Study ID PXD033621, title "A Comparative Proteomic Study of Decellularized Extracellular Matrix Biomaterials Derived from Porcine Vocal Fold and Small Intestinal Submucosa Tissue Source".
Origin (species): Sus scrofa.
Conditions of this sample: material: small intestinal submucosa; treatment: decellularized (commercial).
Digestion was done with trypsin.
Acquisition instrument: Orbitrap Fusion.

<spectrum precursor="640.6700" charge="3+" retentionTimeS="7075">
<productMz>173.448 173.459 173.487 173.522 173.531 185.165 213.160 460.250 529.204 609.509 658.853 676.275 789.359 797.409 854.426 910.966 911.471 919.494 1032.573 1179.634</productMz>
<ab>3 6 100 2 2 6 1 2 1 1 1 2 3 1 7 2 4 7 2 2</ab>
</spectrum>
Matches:
1. VLDFEHFLP[Oxidation]M[Oxidation]LQTVAK	35%
2. none of these	65%
What each peak is:
854.426 y14²⁺
919.494 y8
185.165 a2
911.471 y15²⁺ 13C
1179.634 y10
910.966 y15²⁺
1032.573 y9
460.250 y8²⁺
213.160 b2
658.853 y11²⁺